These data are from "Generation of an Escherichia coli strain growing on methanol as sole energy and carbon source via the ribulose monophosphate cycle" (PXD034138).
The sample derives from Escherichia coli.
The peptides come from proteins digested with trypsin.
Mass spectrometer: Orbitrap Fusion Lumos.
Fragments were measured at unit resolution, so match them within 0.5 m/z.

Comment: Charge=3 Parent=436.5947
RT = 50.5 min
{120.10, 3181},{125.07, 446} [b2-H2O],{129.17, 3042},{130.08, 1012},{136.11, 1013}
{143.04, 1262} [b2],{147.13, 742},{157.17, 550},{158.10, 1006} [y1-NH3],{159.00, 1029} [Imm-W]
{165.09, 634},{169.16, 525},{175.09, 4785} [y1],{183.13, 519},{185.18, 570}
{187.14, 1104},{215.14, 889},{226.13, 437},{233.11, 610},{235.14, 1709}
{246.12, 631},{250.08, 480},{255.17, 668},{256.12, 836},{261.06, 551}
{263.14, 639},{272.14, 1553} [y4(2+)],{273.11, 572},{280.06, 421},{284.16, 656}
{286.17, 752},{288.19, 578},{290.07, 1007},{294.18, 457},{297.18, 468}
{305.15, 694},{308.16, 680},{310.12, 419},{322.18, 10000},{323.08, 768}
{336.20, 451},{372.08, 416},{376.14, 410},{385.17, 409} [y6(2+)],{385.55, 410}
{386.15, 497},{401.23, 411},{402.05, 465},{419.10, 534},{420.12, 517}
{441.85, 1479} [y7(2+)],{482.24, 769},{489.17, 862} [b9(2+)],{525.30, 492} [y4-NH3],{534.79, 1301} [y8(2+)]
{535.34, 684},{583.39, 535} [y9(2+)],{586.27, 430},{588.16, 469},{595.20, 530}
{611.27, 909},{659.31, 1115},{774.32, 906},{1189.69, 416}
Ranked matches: {"AAPWLVKPNRR": "99%"}
PTMs: none
Calculated mass: 1306.7622 Da
Precursor error: +0.0 ppm
Explained intensity: 24%
Bonds covered: 7 of 10
Neutral mass: 1306.762 Da
Stretches of unproven order: V6-K7, P8-N9